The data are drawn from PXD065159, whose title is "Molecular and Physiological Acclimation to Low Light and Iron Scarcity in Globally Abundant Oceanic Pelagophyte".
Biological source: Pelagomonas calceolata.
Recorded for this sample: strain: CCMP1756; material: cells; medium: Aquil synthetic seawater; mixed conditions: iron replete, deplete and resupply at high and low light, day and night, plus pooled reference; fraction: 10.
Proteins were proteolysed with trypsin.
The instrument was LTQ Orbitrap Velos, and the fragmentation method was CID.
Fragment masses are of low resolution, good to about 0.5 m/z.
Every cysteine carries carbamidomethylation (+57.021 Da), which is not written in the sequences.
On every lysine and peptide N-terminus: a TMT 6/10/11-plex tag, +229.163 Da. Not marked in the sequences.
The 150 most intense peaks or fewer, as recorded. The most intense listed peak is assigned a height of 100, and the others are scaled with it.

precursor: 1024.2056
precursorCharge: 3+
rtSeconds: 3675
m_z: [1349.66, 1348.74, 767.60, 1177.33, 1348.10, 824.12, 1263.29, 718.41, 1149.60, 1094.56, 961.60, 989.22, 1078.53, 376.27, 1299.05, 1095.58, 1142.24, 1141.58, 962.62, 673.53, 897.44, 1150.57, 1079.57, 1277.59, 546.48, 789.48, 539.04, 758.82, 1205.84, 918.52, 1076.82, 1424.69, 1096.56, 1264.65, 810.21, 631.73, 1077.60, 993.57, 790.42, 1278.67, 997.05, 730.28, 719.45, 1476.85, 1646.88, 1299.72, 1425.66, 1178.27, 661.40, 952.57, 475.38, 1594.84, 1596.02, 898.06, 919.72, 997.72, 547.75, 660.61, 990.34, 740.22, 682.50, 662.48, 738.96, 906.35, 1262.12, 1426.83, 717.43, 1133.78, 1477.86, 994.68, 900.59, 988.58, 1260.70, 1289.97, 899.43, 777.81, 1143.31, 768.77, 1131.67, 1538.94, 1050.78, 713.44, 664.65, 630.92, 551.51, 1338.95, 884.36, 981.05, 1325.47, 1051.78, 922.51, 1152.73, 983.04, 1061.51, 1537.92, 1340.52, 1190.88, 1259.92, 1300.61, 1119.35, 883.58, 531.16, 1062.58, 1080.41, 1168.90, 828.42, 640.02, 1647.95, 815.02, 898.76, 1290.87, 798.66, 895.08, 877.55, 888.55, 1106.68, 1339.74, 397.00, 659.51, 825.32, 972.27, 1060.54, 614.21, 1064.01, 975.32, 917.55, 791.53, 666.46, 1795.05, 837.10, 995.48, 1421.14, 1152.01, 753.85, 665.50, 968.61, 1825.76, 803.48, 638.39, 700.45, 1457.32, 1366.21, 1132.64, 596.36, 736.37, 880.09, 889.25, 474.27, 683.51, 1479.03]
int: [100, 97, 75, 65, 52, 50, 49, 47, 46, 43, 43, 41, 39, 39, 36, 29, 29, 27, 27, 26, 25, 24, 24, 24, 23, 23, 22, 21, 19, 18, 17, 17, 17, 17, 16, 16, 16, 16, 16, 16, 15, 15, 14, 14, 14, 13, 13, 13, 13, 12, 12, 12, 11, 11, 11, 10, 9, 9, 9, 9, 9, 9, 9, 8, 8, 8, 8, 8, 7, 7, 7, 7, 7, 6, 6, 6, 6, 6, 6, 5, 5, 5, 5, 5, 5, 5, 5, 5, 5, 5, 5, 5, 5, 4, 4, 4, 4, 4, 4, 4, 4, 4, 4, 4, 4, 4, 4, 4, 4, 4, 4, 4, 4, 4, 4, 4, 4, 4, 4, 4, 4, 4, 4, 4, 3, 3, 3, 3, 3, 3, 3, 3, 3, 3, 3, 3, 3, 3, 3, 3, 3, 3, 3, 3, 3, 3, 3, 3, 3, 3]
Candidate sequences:
  LAHNQEATPATLGLFQACEAGDAVK: almost certain
Modifications: only the fixed ones
Error: -0.3 ppm
Matched intensity: 57%
Backbone bonds with an ion: 19 of 24
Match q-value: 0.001
From protein: Uncharacterized protein (PECAL_1P09660, A0A8J2S7F2)
Organism: Pelagomonas calceolata
Residues the ladder does not order: L1-E6
Annotated peaks:
y1 376.27
y2 475.38
y3 546.48
b8^2+ 547.75
b9^2+ 596.36
b10^2+ 631.73
y4 661.40
b11^2+ 682.50
y5-18 700.45
y5 718.41
y5 isotope 719.45
b12^2+ 738.96
b13^2+ 767.60
y6 789.48
b14^2+ 824.12
b15^2+ 897.44
y7 918.52
y7 isotope 919.72
b6 922.51
b16-18^2+ 952.57
b16^2+ 961.60
y17^2+ 989.22
b7 993.57
b7 isotope 994.68
b17^2+ 997.05
y8-18 1060.54
y8-17 1061.51
y8 1078.53
y8 isotope 1079.57
b8 1094.56
b8 isotope 1095.58
b19^2+ 1141.58
y9 1149.60
y9 isotope 1150.57
b20^2+ 1177.33
b21^2+ 1205.84
b22^2+ 1263.29
y10 1277.59
y10 isotope 1278.67
b23^2+ 1299.05
b24^2+ 1348.10
y11 1424.69
y11 isotope 1425.66
b12 1476.85
b12 isotope 1477.86
y12 1537.92
y12 isotope 1538.94
y13 1594.84
y13 isotope 1596.02
b14 1646.88
b14 isotope 1647.95